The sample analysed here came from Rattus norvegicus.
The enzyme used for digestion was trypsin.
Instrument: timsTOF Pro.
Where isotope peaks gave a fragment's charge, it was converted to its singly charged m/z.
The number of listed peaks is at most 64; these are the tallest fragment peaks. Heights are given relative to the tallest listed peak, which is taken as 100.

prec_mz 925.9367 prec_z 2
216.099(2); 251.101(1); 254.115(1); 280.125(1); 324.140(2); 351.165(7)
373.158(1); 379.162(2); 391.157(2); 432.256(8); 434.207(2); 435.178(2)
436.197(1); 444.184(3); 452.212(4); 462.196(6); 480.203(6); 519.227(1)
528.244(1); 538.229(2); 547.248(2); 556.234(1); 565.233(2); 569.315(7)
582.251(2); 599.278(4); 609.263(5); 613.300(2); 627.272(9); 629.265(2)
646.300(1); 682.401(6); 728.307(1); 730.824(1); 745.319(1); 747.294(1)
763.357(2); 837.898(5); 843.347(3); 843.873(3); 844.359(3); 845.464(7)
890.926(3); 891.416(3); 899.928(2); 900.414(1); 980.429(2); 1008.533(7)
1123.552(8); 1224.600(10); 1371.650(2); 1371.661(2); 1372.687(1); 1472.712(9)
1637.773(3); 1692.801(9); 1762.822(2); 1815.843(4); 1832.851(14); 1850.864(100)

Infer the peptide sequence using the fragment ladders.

The precursor sits at m/z 925.9367 with charge 2+, so the neutral mass is 1849.859 Da.

y series from the C-terminal end, starting value H2O + H+ (19.018):
y? 432.256: +413.238 = a gap that this step does not resolve
y? 569.315: +137.059 = H
y? 682.401: +113.086 = L/I
y? 845.464: +163.063 = Y
y? 1008.533: +163.069 = Y
y? 1123.552: +115.019 = D
y? 1224.600: +101.048 = T
y? 1371.661: +147.061 = F
y? 1472.712: +101.051 = T
y? 1692.801: +220.089 = a gap that fits G + Y (order open)
From: last y ion; to: whole peptide (MH+); difference: 158.07 = a gap that fits A + S, or G + T (order open)

Beginning at a proton (1.007), read the b ions from the N-terminus:
b? 216.099: +215.092 = a gap that fits N + T, or Q + S (order open)
b? 379.162: +163.063 = Y
b? 480.203: +101.041 = T
b? 627.272: +147.069 = F
b? 843.347: +216.075 = a gap that fits D + T, or E + S (order open)

Across the two ladders, b 216.099 to the complement of y 1692.801: 57.03 = G

Result: [158.07 Da]GYTFTDYYLH[413.238 Da], incomplete where a mass is shown. I and L are not distinguished.

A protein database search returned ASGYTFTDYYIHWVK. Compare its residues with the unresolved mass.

158.07 = AS (calculated 158.069)
413.238 = WVK (calculated 413.243)
The peptide's calculated mass is 1849.868 Da.

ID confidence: 0.99
Peak annotations:
1850.864	precursor
1224.600	y9
1692.801	y13
1472.712	y11
627.272	b6
432.256	y3
1123.552	y8
845.464	y6
569.315	y4
1008.533	y7
351.165	a4
480.203	b5
682.401	y5
462.196	b5-H2O
609.263	b6-H2O
837.898	y13-H2O++
599.278	a6
452.212	a5
843.873	b14-H2O++
843.347	b8
1371.661	y10
379.162	b4
1762.822	y14-NH3
216.099	b3